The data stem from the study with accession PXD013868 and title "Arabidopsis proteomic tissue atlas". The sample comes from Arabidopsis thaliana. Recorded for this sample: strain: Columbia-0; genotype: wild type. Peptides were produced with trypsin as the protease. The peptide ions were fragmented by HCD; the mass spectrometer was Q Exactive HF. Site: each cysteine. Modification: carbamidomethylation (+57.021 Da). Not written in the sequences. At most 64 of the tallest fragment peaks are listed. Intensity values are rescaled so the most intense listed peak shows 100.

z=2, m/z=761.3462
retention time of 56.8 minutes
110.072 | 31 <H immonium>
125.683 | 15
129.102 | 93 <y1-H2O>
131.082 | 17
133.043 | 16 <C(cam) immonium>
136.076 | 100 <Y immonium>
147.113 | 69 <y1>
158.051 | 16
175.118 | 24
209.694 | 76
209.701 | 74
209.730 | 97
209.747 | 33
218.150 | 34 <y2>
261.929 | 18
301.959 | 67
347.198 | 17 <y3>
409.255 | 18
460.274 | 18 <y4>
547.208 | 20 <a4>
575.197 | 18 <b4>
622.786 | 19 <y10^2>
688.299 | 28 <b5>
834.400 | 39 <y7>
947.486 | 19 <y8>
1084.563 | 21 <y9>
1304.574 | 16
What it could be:
- YNCHLMENIEAK (confidence 99%)
Modifications: only the fixed ones | Chemical formula: C64H100N18O21S2 | Precursor mass error: +1.7 ppm | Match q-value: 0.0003 | Measured neutral mass: 1520.678 Da | Order not fixed by the main ion series: Y1-N2, M6-N8